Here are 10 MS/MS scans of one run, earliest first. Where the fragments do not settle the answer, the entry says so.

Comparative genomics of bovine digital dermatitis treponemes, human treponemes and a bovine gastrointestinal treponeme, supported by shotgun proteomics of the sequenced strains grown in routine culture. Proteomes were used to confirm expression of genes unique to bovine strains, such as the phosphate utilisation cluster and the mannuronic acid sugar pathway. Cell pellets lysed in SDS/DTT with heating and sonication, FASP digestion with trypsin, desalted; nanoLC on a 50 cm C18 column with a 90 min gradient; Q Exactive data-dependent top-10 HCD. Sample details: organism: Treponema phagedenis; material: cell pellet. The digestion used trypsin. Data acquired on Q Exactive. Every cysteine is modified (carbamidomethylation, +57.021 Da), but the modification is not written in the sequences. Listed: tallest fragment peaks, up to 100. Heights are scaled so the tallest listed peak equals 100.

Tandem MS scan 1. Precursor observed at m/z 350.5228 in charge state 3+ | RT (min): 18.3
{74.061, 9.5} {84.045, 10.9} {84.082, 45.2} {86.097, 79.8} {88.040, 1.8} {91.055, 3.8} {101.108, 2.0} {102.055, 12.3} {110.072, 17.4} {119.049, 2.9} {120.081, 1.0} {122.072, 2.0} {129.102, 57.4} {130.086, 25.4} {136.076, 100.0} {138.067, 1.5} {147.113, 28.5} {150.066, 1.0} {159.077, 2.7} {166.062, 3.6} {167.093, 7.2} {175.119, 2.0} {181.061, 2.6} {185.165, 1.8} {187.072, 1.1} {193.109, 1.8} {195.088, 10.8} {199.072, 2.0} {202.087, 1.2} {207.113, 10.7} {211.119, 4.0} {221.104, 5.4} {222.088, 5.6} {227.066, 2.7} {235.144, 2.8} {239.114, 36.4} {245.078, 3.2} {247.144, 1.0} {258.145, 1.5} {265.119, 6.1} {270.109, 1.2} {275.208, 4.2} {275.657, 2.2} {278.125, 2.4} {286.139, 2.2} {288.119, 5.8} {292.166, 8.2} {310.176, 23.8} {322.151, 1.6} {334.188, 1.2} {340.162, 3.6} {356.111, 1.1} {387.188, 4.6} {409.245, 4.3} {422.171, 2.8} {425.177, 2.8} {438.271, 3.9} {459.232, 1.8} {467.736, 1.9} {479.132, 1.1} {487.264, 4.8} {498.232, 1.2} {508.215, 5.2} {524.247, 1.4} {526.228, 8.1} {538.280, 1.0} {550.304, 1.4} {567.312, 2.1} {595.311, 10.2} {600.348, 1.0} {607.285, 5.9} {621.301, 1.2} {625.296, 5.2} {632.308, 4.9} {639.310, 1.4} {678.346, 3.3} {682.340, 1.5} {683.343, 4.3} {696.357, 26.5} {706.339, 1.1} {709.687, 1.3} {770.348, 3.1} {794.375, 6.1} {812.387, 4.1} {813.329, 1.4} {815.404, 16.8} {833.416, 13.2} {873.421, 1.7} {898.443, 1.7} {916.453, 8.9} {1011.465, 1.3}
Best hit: LTHTGEVYK selected as M+2 [near certain]
Neutral mass: 1048.547 Da (M+2 peak)
Ions assigned: 74.06 y1^2; 84.05 immonium E-H2O; 84.08 immonium K-NH3; 86.10 immonium L/I; 101.11 immonium K; 102.06 immonium E; 110.07 immonium H; 129.10 y1-H2O; 130.09 y1-NH3; 136.08 immonium Y; 147.11 y1; 159.08 TG internal; 187.07 GE internal; 211.12 TH-CO internal; 221.10 TH-H2O internal; 239.11 TH internal; 270.11 TGE-H2O internal; 286.14 GEV internal; 288.12 TGE internal; 292.17 y2-H2O; 310.18 y2; 322.15 THT-H2O internal; 334.19 b3-H2O; 340.16 THT internal; 387.19 TGEV internal; 409.25 y3; 425.18 HTGE internal; 467.74 y8^2; 595.31 y5; 621.30 b6-H2O; 639.31 b6; 678.35 y6-H2O; 696.36 y6; 815.40 y7-H2O; 833.42 y7; 916.45 y8-H2O

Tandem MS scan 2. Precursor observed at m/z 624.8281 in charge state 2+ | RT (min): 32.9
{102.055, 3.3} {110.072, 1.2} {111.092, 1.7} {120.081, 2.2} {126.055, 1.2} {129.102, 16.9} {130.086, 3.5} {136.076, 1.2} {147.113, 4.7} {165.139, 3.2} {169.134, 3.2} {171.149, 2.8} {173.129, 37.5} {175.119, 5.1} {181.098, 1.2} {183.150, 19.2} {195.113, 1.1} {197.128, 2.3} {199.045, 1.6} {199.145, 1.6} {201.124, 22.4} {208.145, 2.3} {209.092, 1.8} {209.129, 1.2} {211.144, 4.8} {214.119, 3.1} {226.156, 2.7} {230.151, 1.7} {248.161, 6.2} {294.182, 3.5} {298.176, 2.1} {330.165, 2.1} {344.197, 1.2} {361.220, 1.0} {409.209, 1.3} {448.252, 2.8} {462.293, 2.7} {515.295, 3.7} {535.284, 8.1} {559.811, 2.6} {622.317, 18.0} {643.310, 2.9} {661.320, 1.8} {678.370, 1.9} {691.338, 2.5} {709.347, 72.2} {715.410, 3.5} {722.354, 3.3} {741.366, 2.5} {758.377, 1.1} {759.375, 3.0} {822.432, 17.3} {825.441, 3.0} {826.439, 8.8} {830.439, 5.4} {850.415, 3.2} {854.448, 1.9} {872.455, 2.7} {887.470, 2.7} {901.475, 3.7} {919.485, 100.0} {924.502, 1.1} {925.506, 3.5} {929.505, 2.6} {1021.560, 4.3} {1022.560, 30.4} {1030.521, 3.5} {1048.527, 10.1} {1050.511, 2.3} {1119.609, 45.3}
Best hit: SLEPISSSSSVR [near certain]
Precursor mass error: +4.7 ppm; Neutral mass: 1247.642 Da
Ions assigned: 102.06 immonium E; 173.13 a2; 175.12 y1; 183.15 PI-CO internal; 201.12 b2; 211.14 PI internal; 298.18 PIS internal; 330.17 b3; 344.20 y3-NH3; 361.22 y3; 409.21 b4-H2O; 448.25 y4; 535.28 y5; 622.32 y6; 691.34 y7-H2O; 709.35 y7; 822.43 y8; 901.48 y9-H2O; 919.49 y9; 1030.52 y10-H2O; 1048.53 y10

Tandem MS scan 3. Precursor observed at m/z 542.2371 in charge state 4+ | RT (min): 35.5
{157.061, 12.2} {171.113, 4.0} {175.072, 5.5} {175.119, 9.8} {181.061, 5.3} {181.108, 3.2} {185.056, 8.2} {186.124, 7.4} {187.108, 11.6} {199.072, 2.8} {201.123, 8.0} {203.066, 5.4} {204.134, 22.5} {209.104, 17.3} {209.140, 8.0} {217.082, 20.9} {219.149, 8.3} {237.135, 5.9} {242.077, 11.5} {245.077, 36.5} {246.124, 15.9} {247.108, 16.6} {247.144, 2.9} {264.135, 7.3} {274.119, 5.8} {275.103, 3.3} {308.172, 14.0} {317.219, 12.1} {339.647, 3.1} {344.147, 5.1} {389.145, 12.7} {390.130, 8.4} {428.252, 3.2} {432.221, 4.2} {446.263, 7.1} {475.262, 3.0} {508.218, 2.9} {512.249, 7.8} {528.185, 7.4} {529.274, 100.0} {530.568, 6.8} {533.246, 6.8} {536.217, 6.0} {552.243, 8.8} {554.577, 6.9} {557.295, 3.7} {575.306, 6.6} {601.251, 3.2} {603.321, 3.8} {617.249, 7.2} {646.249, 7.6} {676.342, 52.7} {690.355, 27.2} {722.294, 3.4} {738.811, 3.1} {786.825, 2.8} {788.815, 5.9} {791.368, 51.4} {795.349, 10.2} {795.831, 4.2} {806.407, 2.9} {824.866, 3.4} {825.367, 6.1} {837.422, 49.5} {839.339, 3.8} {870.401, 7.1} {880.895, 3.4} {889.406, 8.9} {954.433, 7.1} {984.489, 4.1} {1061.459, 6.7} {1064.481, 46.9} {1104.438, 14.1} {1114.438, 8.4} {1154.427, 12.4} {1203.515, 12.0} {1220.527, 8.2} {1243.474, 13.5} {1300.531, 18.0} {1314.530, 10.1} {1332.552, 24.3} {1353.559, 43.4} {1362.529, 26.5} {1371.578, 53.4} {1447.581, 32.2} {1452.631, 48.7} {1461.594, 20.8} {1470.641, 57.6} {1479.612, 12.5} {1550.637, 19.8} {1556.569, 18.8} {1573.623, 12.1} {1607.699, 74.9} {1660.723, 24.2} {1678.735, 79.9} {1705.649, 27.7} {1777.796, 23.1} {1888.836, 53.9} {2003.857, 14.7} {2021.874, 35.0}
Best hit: GSDEVAHVASVSANNDEEIGK plus a calcium ion in place of two protons (+37.947 Da), site not determined [very likely]
Neutral mass: 2164.919 Da
Ions assigned: 171.11 VA internal; 175.07 SD-CO internal; 181.11 AH-CO internal; 185.06 SD-H2O internal; 186.12 y2-H2O; 187.11 y2-NH3; 203.07 SD internal; 204.13 y2; 209.10 AH internal; 209.14 HV-CO internal; 217.08 DE-CO internal; 237.14 HV internal; 242.08 b3-H2O; 245.08 DE internal; 308.17 VAH internal; 317.22 y3; 339.65 b7-H2O^2; 344.15 DEV internal; 428.25 y4-H2O; 446.26 y4; 557.30 y5-H2O; 575.31 y5; 795.83 y15-NH3^2; 880.90 y17-NH3^2; 889.41 y17^2; 1114.44 y10; 1300.53 y12; 1353.56 y13-H2O; 1371.58 y13; 1452.63 y14-H2O; 1470.64 y14; 1573.62 b16-H2O; 1607.70 y15; 1660.72 y16-H2O; 1678.74 y16; 1777.80 y17; 1888.84 y18-H2O; 2003.86 y19-H2O; 2021.87 y19

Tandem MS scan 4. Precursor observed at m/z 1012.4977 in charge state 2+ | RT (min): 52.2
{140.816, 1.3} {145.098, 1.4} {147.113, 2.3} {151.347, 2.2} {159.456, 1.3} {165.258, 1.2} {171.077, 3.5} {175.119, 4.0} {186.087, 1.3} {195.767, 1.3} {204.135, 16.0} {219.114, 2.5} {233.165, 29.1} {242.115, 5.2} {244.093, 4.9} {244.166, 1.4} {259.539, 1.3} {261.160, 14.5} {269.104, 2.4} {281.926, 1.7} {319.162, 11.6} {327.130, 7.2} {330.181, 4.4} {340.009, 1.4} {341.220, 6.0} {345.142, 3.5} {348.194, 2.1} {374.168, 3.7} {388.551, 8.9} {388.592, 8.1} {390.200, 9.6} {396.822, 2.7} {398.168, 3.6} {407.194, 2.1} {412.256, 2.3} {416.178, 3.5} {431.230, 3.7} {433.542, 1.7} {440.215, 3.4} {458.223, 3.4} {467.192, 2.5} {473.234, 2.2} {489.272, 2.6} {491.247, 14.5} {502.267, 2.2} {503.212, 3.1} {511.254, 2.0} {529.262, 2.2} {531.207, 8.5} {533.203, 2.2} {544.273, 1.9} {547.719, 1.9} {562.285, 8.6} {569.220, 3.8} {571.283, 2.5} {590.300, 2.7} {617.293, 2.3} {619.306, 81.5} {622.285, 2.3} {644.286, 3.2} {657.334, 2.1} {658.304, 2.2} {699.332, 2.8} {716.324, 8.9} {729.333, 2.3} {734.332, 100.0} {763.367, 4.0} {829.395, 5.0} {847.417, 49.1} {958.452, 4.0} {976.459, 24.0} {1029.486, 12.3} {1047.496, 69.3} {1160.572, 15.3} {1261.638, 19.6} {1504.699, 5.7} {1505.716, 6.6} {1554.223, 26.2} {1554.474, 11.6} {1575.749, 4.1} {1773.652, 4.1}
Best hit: FISTANETIAELN[+0.9840]GATADGK [near certain]
Precursor mass error: +3.1 ppm; Neutral mass: 2022.981 Da
Ions assigned: 147.11 y1; 186.09 AN internal; 204.14 y2; 233.17 a2; 244.09 NE internal; 261.16 b2; 319.16 y3; 327.13 NET-H2O internal; 330.18 b3-H2O; 345.14 NET internal; 348.19 b3; 374.17 STAN internal; 390.20 y4; 416.18 TANE internal; 431.23 b4-H2O; 458.22 NETI internal; 473.23 y5-H2O; 491.25 y5; 502.27 b5-H2O; 544.27 y6-H2O; 562.29 y6; 617.29 b6-NH3; 619.31 y7; 716.32 y8-H2O; 734.33 y8; 763.37 b7; 847.42 y9; 958.45 y10-H2O; 976.46 y10; 1029.49 y11-H2O; 1047.50 y11; 1160.57 y12; 1261.64 y13; 1575.75 y16

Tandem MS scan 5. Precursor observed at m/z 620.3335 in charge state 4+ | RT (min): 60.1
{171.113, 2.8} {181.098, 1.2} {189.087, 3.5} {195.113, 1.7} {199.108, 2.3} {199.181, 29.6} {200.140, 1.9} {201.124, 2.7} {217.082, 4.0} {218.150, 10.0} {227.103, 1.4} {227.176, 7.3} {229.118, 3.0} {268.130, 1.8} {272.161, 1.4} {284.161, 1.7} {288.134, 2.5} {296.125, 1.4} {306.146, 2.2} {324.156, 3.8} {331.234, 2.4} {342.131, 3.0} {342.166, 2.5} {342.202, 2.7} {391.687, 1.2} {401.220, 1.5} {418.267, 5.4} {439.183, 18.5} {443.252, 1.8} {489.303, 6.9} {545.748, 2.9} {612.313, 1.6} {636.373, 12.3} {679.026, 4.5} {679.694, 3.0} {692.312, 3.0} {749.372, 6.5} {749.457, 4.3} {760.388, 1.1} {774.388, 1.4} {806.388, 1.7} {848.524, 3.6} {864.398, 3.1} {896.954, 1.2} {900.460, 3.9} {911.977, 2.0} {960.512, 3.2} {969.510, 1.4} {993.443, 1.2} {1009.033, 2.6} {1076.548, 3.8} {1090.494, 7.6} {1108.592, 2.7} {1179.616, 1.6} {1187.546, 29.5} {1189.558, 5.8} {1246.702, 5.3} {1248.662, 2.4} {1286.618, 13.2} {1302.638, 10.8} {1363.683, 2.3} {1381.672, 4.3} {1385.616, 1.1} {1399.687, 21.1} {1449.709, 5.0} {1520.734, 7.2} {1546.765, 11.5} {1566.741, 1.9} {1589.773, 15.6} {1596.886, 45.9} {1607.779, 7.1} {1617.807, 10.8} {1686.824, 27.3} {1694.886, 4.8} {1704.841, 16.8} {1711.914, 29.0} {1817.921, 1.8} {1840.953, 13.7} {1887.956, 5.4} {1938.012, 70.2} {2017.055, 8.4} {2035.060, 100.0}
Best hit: IIDTPPEN[+0.9840]GHRPSVDVLFASIAK selected as M+1 [very likely]
Neutral mass: 2477.305 Da (M+1 peak)
Ions assigned: 171.11 TP-CO internal; 181.10 TP-H2O internal; 189.09 DT-CO internal; 195.11 PP internal; 199.11 TP internal; 199.18 a2; 200.14 y2-H2O; 201.12 y2-NH3; 217.08 DT internal; 218.15 y2; 227.10 PE internal; 227.18 b2; 229.12 ID internal; 272.16 ASI internal; 284.16 PSV internal; 288.13 FAS-H2O internal; 306.15 FAS internal; 324.16 PPE internal; 331.23 y3; 342.13 PEN[+0.9840] internal; 342.20 b3; 418.27 y4; 439.18 PPEN[+0.9840] internal; 443.25 b4; 489.30 y5; 636.37 y6; 679.03 y19^3; 692.31 PEN[+0.9840]GHR internal; 749.37 b14-NH3^2; 749.46 y7; 806.39 b15-H2O^2; 848.52 y8; 864.40 b8-NH3; 911.98 y17-H2O^2; 960.51 y18-H2O^2; 969.51 y18^2; 1009.03 y19-H2O^2; 1246.70 y12; 1596.89 y15; 1694.89 y16-NH3; 1711.91 y16; 1840.95 y17; 1938.01 y18; 2017.06 y19-H2O; 2035.06 y19

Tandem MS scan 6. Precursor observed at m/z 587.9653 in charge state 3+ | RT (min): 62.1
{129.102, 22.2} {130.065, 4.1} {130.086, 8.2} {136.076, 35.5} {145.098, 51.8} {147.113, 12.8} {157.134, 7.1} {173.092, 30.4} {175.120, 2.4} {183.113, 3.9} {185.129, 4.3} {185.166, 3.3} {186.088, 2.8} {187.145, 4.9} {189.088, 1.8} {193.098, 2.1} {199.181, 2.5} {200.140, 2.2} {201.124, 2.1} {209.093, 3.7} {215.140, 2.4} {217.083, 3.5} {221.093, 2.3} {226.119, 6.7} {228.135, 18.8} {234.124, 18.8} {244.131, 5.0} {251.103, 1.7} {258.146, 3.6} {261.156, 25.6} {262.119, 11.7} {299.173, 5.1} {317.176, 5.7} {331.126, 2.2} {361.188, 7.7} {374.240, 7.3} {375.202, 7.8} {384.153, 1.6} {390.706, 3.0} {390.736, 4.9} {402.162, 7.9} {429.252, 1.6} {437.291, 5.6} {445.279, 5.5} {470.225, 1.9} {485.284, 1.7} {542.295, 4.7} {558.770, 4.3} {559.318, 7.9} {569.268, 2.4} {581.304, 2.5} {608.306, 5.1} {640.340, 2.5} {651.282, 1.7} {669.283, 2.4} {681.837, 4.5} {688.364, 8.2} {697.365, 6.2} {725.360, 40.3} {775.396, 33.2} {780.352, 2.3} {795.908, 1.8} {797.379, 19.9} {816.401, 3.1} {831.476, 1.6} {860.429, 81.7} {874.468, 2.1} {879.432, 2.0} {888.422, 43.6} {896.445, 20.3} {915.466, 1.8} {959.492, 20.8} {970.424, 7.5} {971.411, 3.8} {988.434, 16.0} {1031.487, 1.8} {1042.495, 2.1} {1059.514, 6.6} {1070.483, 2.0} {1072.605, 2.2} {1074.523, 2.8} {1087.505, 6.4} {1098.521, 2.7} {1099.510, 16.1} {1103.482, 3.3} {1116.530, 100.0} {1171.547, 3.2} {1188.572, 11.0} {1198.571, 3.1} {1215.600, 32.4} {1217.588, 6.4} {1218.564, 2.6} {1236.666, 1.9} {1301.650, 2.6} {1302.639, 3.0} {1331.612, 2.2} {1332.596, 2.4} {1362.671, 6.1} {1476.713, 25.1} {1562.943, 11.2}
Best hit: unidentified
Neutral mass: 1760.874 Da

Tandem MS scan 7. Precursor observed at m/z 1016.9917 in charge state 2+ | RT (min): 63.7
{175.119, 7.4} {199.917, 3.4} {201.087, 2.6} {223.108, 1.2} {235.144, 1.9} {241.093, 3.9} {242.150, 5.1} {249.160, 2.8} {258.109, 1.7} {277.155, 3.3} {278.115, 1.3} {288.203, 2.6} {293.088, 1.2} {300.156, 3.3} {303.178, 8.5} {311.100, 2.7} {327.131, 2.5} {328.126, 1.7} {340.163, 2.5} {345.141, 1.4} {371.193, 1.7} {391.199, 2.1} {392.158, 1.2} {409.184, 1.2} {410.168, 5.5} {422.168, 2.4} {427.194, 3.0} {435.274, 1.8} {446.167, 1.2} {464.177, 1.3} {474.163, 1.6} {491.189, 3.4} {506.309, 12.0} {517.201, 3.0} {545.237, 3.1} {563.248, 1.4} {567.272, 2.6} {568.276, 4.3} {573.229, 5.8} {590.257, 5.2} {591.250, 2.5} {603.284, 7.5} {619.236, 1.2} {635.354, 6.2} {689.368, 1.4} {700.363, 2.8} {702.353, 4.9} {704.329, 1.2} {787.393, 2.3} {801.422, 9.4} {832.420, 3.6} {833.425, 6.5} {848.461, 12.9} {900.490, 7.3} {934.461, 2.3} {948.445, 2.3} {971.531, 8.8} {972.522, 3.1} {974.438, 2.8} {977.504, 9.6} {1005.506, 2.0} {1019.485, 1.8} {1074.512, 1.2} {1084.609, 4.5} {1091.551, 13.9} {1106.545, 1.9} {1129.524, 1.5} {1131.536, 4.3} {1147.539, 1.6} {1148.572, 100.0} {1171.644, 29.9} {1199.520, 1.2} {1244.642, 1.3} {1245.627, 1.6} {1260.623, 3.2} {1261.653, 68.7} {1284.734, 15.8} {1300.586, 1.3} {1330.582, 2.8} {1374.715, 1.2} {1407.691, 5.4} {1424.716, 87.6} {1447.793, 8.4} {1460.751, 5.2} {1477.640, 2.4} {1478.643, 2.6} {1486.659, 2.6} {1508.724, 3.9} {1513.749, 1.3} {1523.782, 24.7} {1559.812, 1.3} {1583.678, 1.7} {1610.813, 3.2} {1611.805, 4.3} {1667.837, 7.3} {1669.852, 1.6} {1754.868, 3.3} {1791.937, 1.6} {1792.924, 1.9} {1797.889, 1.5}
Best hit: YSNGSVYLGNENVEAFLR selected as M+1 [near certain]
Neutral mass: 2031.969 Da (M+1 peak)
Ions assigned: 175.12 y1; 201.09 EA internal; 223.11 a2; 249.16 YL-CO internal; 277.16 YL internal; 288.20 y2; 300.16 VEA internal; 422.17 b4; 435.27 y3; 491.19 b5-H2O; 506.31 y4; 590.26 b6-H2O; 591.25 b6-NH3; 635.35 y5; 848.46 y7; 977.50 y8; 1074.51 y9-NH3; 1091.55 y9; 1131.54 y10-NH3; 1148.57 y10; 1244.64 y11-NH3; 1261.65 y11; 1407.69 y12-NH3; 1424.72 y12; 1523.78 y13; 1610.81 y14; 1611.81 y14 isotope; 1667.84 y15

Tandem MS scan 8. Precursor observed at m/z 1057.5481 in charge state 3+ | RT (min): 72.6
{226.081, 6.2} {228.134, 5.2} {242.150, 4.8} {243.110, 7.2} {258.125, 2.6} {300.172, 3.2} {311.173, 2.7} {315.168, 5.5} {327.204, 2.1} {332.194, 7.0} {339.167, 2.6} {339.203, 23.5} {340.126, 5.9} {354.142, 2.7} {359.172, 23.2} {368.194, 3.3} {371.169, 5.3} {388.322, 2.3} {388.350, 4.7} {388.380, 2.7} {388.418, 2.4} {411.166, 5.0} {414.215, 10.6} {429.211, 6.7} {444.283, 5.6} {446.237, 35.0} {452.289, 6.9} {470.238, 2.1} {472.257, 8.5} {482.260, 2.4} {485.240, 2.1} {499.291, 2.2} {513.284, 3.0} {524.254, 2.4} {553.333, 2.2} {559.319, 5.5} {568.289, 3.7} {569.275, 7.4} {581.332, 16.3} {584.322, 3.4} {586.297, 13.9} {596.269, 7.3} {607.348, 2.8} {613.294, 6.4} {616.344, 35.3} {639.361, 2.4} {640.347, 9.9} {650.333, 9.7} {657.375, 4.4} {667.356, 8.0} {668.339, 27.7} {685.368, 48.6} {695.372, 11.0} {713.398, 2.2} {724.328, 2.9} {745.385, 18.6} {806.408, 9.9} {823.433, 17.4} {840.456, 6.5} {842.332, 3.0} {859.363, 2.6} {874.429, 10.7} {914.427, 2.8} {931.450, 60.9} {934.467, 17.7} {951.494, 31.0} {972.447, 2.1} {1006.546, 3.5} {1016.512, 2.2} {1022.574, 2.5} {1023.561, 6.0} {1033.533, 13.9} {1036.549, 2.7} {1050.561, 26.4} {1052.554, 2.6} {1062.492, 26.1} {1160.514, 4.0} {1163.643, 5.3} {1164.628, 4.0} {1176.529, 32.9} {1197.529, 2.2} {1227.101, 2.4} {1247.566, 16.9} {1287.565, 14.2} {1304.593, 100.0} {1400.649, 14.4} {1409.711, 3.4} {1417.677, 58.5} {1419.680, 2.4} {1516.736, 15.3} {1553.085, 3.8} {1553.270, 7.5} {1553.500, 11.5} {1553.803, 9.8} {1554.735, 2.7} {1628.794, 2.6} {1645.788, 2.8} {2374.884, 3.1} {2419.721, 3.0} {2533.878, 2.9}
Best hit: TAWLNVP[+15.9949]LQLENQQVIGANMGEEGINQGK selected as M+3 [very likely]
Neutral mass: 3169.622 Da (M+3 peak)
Ions assigned: 228.13 LN internal; 242.15 LQ internal; 243.11 NQ internal; 258.13 AW internal; 300.17 WL internal; 315.17 y3-NH3; 327.20 LNV internal; 332.19 y3; 359.17 b3; 371.17 NQQ internal; 414.22 WLN internal; 429.21 y4-NH3; 446.24 y4; 470.24 NQQV internal; 472.26 b4; 513.28 WLNV internal; 559.32 y5; 568.29 b5-H2O; 569.28 b5-NH3; 586.30 b5; 616.34 y6; 657.38 a6; 667.36 b6-H2O; 668.34 b6-NH3; 685.37 b6; 745.39 y7; 874.43 y8; 914.43 y9-NH3; 931.45 y9; 1062.49 y10; 1176.53 y11; 1247.57 y12; 1287.57 y13-NH3; 1304.59 y13; 1400.65 y14-NH3; 1417.68 y14; 1516.74 y15

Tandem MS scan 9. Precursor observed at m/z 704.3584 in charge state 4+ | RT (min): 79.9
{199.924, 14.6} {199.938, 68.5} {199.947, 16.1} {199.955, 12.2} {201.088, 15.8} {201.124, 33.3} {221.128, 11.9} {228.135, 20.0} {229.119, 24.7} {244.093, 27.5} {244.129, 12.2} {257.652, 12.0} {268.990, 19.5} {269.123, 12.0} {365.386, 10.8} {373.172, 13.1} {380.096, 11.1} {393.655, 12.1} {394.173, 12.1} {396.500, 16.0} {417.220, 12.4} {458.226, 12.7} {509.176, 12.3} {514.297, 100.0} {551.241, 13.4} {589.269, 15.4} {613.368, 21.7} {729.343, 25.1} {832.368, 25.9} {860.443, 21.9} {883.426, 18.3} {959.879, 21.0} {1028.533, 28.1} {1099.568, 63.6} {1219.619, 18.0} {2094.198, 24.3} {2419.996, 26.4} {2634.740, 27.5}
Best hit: NELTAAEIAEADCIIVAADTQVPLER selected as M+2 [very likely]
Neutral mass: 2813.404 Da (M+2 peak)
Ions assigned: 244.09 b2; 244.13 TAA internal; 257.65 y4^2; 373.17 TAAE internal; 458.23 b4; 514.30 y4; 613.37 y5; 729.34 b7; 1028.53 y9; 1099.57 y10; 1219.62 y23-H2O^2

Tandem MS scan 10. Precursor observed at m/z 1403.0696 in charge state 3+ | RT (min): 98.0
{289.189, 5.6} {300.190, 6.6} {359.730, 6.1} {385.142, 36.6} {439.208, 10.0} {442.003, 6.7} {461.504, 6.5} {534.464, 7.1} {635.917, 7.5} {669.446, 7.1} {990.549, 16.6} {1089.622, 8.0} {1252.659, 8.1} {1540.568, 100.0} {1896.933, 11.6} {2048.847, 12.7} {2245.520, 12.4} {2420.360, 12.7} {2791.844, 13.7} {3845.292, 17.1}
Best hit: LVSLVTHEENTKIDDMALSIVSETISQYVGTELTSLAAK selected as M+1 [toss-up]
Neutral mass: 4206.187 Da (M+1 peak)
Ions assigned: 289.19 y3; 300.19 b3; 990.55 y10; 1089.62 y11; 1252.66 y12; 1896.93 b17